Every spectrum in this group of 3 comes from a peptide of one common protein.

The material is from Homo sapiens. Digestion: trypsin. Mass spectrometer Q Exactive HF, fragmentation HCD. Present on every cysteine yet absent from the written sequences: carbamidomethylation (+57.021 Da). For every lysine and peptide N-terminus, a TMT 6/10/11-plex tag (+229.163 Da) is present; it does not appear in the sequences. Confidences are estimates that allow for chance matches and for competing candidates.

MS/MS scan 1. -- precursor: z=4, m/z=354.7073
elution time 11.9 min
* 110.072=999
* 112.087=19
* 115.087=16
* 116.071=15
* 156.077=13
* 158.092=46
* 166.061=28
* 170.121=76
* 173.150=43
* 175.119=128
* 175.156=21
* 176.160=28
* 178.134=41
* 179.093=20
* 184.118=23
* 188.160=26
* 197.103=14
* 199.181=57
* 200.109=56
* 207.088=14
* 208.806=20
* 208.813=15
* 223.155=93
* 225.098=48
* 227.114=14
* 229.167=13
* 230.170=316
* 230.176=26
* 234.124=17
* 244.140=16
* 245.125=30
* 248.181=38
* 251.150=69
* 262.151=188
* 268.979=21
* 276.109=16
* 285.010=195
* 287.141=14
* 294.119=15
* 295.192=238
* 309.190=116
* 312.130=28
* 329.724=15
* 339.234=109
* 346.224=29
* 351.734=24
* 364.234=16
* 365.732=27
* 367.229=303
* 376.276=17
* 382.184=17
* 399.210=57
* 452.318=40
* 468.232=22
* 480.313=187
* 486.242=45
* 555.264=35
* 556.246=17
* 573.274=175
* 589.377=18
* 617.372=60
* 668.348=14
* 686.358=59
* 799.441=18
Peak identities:
m/z 175.119: y1
m/z 262.151: y2
m/z 399.210: y3
m/z 200.109: y3++
m/z 486.242: y4
m/z 573.274: y5
m/z 287.141: y5++
m/z 686.358: y6
m/z 799.441: y7
m/z 367.229: b1
m/z 184.118: b1++
m/z 480.313: b2
m/z 617.372: b3
m/z 309.190: b3++
m/z 365.732: b4++
m/z 158.092: y1-NH3
m/z 244.140: y2-H2O
m/z 245.125: y2-NH3
m/z 382.184: y3-NH3
m/z 468.232: y4-H2O
m/z 555.264: y5-H2O
m/z 556.246: y5-NH3
m/z 668.348: y6-H2O
m/z 339.234: a1
m/z 452.318: a2
m/z 589.377: a3
m/z 197.103: int. SH-CO
m/z 207.088: int. SH-H2O
m/z 223.155: int. LH-CO
m/z 225.098: int. SH
m/z 251.150: int. LH
m/z 294.119: int. SSH-H2O
m/z 312.130: int. SSH
m/z 364.234: int. LHL
m/z 110.072: imm H
m/z 112.087: imm R-NH3
m/z 230.170: tag ion
Candidate peptides:
1) HLHLISSHSR	99%

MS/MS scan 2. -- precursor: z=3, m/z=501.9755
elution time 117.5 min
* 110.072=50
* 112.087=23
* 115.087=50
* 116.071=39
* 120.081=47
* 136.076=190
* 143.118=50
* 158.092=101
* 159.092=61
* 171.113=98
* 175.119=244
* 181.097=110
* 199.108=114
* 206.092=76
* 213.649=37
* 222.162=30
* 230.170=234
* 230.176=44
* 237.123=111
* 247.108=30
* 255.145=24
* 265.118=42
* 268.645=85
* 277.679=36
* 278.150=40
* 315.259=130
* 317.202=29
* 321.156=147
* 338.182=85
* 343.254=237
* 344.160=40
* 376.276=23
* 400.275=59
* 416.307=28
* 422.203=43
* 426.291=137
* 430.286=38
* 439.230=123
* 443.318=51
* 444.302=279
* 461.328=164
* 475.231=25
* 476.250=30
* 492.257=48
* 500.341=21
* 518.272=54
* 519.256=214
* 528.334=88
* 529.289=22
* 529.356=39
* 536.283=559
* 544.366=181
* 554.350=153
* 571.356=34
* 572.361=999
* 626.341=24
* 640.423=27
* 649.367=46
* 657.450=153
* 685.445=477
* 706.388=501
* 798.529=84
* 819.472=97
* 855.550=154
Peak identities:
m/z 175.119: y1
m/z 338.182: y2
m/z 439.230: y3
m/z 536.283: y4
m/z 268.645: y4++
m/z 649.367: y5
m/z 706.388: y6
m/z 819.472: y7
m/z 343.254: b1
m/z 444.302: b2
m/z 572.361: b3
m/z 685.445: b4
m/z 798.529: b5
m/z 855.550: b6
m/z 158.092: y1-NH3
m/z 321.156: y2-NH3
m/z 422.203: y3-NH3
m/z 518.272: y4-H2O
m/z 519.256: y4-NH3
m/z 426.291: b2-H2O
m/z 554.350: b3-H2O
m/z 315.259: a1
m/z 416.307: a2
m/z 544.366: a3
m/z 657.450: a4
m/z 143.118: int. LG-CO
m/z 171.113: int. LG
m/z 181.097: int. PT-H2O
m/z 199.108: int. PT
m/z 237.123: int. TY-CO
m/z 247.108: int. TY-H2O
m/z 265.118: int. TY
m/z 112.087: imm R-NH3
m/z 136.076: imm Y
m/z 230.170: tag ion
Candidate peptides:
1) ITQLLGLPTYR	99%

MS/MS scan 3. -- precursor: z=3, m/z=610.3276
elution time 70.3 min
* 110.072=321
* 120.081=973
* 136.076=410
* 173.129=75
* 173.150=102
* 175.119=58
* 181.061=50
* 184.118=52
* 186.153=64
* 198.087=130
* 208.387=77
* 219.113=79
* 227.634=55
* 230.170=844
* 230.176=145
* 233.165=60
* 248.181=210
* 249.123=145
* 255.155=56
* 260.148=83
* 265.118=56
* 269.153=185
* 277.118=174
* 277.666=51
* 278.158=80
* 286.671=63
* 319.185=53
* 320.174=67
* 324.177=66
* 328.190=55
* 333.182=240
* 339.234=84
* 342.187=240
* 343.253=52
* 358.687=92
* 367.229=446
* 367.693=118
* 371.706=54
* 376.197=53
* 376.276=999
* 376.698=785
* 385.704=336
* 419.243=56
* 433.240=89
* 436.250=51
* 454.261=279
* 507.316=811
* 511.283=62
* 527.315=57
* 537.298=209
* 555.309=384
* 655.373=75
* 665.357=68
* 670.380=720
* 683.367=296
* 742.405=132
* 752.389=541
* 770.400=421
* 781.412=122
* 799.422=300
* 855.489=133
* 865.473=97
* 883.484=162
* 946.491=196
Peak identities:
m/z 376.276: y1
m/z 507.316: y2
m/z 670.380: y3
m/z 799.422: y4
m/z 946.491: y5
m/z 367.229: b1
m/z 184.118: b1++
m/z 454.261: b2
m/z 227.634: b2++
m/z 555.309: b3
m/z 278.158: b3++
m/z 683.367: b4
m/z 342.187: b4++
m/z 770.400: b5
m/z 385.704: b5++
m/z 883.484: b6
m/z 781.412: y4-H2O
m/z 436.250: b2-H2O
m/z 537.298: b3-H2O
m/z 269.153: b3-H2O++
m/z 665.357: b4-H2O
m/z 333.182: b4-H2O++
m/z 752.389: b5-H2O
m/z 376.698: b5-H2O++
m/z 865.473: b6-H2O
m/z 433.240: b6-H2O++
m/z 339.234: a1
m/z 527.315: a3
m/z 655.373: a4
m/z 742.405: a5
m/z 855.489: a6
m/z 249.123: int. FE-CO
m/z 277.118: int. FE
m/z 110.072: imm H
m/z 120.081: imm F
m/z 136.076: imm Y
m/z 230.170: tag ion
Candidate peptides:
1) HSTQSLFEYMK	99%

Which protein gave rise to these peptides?
Tubulin-specific chaperone D (TBCD, Q9BTW9).

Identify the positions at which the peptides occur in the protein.
HLHLISSHSR (713-722), ITQLLGLPTYR (969-979), HSTQSLFEYMK (1000-1010).

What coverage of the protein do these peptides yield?
Residue count: 32 covered of 1192 total (3%).